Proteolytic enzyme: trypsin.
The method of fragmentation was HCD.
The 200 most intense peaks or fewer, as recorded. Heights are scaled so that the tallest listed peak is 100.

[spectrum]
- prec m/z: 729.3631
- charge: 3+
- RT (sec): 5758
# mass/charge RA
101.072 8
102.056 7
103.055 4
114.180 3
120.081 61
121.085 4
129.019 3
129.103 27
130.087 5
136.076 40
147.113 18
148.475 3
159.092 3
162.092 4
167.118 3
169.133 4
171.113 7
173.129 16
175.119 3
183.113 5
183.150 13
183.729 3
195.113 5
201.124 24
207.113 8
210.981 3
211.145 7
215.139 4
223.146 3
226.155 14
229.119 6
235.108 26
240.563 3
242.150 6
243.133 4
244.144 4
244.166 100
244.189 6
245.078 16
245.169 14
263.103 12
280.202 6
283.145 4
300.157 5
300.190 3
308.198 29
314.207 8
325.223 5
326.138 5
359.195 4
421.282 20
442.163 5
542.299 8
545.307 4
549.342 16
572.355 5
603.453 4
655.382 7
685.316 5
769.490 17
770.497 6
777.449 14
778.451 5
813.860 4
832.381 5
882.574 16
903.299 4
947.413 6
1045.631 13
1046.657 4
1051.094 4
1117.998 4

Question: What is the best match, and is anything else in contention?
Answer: {"FSPPILQLDEVDFYYDPK": 0.99}

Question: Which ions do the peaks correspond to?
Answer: 147.113: y1 | 244.166: y2 | 359.195: y3 | 685.316: y5 | 832.381: y6 | 947.413: y7 | 235.108: b2 | 542.299: b5 | 655.382: b6 | 129.103: y1-H2O | 130.087: y1-NH3 | 226.155: y2-H2O | 207.113: a2 | 167.118: PP-CO internal | 183.150: PI-CO internal | 195.113: PP internal | 201.124: LD-CO internal | 211.145: PI internal | 229.119: LD internal | 242.150: LQ internal | 245.078: DE internal | 263.103: DF internal | 308.198: PPI internal | 421.282: PPIL internal | 442.163: YYD internal | 549.342: PPILQ internal | 101.072: imm. Q | 102.056: imm. E | 120.081: imm. F | 136.076: imm. Y | 121.085: imm. F 13C | 245.169: y2 13C